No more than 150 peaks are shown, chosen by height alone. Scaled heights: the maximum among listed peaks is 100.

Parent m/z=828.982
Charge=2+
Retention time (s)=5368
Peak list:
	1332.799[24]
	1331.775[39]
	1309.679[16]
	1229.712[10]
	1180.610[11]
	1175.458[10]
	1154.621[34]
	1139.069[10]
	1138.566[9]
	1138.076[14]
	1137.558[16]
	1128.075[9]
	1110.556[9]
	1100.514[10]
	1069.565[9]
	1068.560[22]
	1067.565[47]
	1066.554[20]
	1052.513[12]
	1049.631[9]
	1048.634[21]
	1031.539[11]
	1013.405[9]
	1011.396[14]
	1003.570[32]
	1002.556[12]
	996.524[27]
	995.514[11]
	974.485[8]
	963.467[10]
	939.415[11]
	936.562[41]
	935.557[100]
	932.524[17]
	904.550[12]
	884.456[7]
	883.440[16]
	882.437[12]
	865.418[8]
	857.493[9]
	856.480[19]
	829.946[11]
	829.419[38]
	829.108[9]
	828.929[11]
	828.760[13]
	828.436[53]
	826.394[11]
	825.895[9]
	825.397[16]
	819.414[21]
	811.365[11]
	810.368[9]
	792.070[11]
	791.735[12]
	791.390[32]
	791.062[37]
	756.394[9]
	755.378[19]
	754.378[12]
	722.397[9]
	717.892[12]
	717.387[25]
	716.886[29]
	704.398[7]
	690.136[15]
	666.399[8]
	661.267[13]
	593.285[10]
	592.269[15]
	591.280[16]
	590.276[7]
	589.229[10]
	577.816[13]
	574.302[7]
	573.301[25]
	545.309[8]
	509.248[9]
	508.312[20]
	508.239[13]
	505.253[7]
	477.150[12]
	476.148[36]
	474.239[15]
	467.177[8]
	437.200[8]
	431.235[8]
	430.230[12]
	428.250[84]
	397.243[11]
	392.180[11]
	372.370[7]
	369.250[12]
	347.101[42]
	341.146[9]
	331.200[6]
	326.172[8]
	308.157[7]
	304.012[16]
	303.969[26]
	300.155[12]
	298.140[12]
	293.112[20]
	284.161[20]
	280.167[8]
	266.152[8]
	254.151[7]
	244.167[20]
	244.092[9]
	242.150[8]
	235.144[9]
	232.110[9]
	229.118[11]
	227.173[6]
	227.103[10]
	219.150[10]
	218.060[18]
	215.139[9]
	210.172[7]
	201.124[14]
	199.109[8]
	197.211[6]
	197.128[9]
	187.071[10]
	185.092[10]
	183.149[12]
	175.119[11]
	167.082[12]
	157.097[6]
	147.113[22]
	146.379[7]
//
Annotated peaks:
| m/z | ion |
|---|---|
| 147.113 | y1 |
| 331.200 | y3 |
| 428.250 | y4 |
| 935.557 | y9 |
| 1048.634 | y10 |
| 666.399 | y13++ |
| 227.103 | b2 |
| 326.172 | b3 |
| 1229.712 | b12 |
| 308.157 | b3-H2O |
| 704.398 | b7-H2O |
| 199.109 | a2 |
| 266.152 | int(VPS-H2O) |
| 284.161 | int(VPS) |
| 397.243 | int(PSVL) |
| 508.312 | int(PPSLI) |
| 936.562 | y9 iso1 |
| 1049.631 | y10 iso1 |
Best match: EPVPSVLPPSLIPPSK
Posterior probability: 90%
Chemical formula: C78H129N17O22
Calculated mass: 1655.9498 Da
Backbone bonds with an ion: 7 of 15
Protein's organism: Bos taurus

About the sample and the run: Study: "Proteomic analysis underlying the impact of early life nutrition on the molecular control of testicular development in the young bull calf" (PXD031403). The sample analysed here came from Bos taurus. Recorded for this sample: material: testes parenchyma. enzyme=trypsin. Note that the data were acquired on Q Exactive with HCD fragmentation.